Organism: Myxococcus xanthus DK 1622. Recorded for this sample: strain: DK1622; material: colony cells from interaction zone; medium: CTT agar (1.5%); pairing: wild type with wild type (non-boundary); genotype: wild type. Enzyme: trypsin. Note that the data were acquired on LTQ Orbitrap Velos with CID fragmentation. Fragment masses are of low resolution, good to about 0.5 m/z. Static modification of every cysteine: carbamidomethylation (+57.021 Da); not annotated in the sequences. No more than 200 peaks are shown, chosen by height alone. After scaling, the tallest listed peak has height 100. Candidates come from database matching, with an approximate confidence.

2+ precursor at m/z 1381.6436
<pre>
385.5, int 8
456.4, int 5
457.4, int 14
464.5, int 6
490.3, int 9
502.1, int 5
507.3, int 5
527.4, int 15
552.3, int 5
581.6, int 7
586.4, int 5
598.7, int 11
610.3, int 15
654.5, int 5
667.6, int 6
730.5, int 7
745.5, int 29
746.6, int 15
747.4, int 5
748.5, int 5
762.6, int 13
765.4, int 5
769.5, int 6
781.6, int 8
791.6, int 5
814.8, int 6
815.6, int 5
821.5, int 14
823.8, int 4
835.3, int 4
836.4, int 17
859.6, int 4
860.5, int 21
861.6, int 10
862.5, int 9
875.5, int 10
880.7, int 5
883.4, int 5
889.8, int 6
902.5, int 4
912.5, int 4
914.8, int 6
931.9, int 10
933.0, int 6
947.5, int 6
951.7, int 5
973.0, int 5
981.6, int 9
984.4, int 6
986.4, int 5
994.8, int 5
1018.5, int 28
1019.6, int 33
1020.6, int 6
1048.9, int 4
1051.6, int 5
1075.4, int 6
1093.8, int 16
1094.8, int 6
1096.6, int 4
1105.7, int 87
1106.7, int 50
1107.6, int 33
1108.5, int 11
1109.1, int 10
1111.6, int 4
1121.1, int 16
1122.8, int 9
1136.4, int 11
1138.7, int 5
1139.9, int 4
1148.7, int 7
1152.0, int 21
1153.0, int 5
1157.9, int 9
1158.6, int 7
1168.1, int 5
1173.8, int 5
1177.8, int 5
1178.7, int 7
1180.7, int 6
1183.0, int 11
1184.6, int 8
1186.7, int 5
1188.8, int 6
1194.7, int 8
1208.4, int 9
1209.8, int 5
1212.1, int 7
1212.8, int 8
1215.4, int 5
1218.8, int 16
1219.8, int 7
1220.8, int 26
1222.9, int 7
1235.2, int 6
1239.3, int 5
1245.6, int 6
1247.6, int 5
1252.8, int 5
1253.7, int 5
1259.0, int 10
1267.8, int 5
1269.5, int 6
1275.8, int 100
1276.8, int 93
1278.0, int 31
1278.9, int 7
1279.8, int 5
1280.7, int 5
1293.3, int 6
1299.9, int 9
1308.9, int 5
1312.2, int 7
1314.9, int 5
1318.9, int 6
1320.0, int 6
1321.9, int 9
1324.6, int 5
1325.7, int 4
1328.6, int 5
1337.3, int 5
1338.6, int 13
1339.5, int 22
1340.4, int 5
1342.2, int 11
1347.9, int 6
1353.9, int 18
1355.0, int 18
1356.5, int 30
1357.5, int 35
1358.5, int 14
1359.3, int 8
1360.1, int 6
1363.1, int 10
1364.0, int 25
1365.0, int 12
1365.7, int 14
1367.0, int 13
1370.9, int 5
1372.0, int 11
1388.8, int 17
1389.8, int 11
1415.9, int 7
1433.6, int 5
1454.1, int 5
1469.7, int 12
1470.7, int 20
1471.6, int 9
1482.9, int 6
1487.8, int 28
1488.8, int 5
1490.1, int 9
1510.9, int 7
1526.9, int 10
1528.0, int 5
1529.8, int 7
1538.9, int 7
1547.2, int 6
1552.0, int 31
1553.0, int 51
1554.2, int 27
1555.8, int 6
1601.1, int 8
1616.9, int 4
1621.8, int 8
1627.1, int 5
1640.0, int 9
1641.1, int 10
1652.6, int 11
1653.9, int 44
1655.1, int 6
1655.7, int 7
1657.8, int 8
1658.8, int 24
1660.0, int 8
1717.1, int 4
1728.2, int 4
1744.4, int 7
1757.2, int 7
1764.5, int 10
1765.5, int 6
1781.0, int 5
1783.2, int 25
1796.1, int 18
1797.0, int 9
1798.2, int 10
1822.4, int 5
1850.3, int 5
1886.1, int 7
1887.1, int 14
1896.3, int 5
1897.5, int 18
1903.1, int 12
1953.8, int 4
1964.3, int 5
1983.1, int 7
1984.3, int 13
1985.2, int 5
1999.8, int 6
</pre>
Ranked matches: {"LGYSDEDSNETYLGLSSADFAAAPLR": "99%"}
Modified residues: none | Chemical formula: C120H180N30O45 | Precursor mass error: +0.3 ppm | Bonds covered: 14 of 25 | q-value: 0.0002 | Species: Myxococcus xanthus | Precursor neutral mass: 2761.273 Da | Order taken from the database: L1-D7, S8-N9, E10-T11, S17-A18, P24-R26
Annotated peaks:
ion	m/z
y3+	385.5
y4+	456.4
y5+	527.4
y6+	598.7
y7+	745.5
y8+	860.5
y10+	1018.5
y11+	1105.7
y12+	1218.8
y13+	1275.8
y14+	1388.8
y15+	1552.0
y19+	1983.1
b9+	981.6
b13+	1487.8
b15+	1657.8
b18+	1903.1
y14-H2O+	1370.9
b11-NH3+	1194.7
b12-H2O+	1356.5
b12-NH3+	1357.5
b13-H2O+	1469.7
b13-NH3+	1470.7
b19-H2O+	1999.8
y7+ iso1	746.6
y8+ iso1	861.6
y11+ iso1	1106.7
y12+ iso1	1219.8
y13+ iso1	1276.8
b12-NH3+ iso1	1358.5
y14+ iso1	1389.8
b13-NH3+ iso1	1471.6
b13+ iso1	1488.8